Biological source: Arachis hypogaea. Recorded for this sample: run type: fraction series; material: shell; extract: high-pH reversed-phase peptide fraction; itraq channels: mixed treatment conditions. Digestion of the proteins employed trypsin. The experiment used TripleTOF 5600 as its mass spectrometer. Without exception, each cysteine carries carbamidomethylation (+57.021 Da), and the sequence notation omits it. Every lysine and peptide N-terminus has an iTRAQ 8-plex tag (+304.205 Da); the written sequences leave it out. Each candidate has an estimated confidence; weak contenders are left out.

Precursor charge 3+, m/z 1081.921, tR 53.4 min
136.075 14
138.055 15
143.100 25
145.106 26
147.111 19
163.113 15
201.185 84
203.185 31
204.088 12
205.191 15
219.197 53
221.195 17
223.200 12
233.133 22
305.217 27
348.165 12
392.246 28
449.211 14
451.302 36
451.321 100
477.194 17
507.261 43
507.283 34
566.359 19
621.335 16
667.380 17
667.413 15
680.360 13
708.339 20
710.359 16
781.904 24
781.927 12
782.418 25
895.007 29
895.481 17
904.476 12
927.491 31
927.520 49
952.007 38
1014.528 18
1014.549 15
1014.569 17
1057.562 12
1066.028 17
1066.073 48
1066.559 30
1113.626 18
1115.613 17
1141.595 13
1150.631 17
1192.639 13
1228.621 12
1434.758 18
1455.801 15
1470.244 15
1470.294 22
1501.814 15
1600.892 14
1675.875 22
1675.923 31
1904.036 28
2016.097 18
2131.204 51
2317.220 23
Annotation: 451.321 [y1], 667.380 [y3], 927.520 [y5], 1014.549 [y6], 1113.626 [y7], 1228.621 [y8], 392.246 [b1], 708.339 [b4], 1192.639 [b8], 1434.758 [b10], 781.904 [b11(2+)], 1675.875 [b12], 895.007 [b13(2+)], 952.007 [b14(2+)], 2016.097 [b15], 1066.073 [b16(2+)], 1115.613 [b17(2+)], 2317.220 [b18], 904.476 [b6-H2O], 1057.562 [b16-NH3(2+)], 136.075 [Y immonium]
Ranked matches:
* SDNSTINRLEQLLNLDVSPYTDK (prob. 0.99)
Chemical formula: C126[13C]14H231N37[15N]2O48 | Explained intensity: 35% | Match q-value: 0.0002 | Neutral mass: 3242.741 Da | Residues the ladder does not order: D2-S4, T5-R8, L9-E10, P19-Y20, T21-D22